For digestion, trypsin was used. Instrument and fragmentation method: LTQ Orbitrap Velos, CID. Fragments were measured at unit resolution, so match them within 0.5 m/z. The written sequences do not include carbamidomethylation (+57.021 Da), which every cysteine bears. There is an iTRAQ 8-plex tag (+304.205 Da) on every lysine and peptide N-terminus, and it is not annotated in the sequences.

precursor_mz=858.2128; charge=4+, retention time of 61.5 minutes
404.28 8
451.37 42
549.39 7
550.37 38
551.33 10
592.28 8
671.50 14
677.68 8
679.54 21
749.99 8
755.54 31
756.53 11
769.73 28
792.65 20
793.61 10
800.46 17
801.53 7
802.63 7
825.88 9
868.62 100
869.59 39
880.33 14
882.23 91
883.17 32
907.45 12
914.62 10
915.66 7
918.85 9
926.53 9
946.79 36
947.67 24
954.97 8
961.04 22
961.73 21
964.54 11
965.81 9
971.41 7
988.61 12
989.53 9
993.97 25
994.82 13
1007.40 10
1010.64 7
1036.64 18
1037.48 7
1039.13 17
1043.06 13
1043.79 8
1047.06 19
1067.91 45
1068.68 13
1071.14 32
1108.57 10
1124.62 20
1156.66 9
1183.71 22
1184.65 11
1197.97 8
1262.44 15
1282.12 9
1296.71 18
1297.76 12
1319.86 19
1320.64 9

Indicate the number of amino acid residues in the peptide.
Residue count: 26.

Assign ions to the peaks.
451.37 → y(1) +K
550.37 → y(2) +V
679.54 → y(3) +E
792.65 → y(4) +L
907.45 → y(5) +D
769.73 → y(10)^2
882.23 → y(13)^2 +GPA
946.79 → y(14)^2 +E
1010.64 → y(15)^2 +Q
1039.13 → y(16)^2 +G
1067.91 → y(17)^2 +G
749.99 → y(18)^3 +I
404.28 → b(1) +V
755.54 → b(4) +FGF
868.62 → b(5) +L
1296.71 → b(9)
1262.44 → b(21)^2
1319.86 → b(22)^2 +D
1036.64 → y(6) or b(7)
1183.71 → y(7) or b(8)
1197.97 → b(20)^2 or y(19)^2
756.53 → b(4)+i
793.61 → y(4)+i
869.59 → b(5)+i
1297.76 → b(9)+i

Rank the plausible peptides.
* VFGFLPAM[+15.9949]IGGQEGPAPTRFEDLEVK, probability 99%

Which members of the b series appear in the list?
b1, b4, b5, b9, b21 and b22.

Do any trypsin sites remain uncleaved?
1 altogether: after R19.

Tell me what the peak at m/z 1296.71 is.
The ion b(9) gives the peak at m/z 1296.71; it corresponds to the first 9 residues (VFGFLPAMI), charge 1+.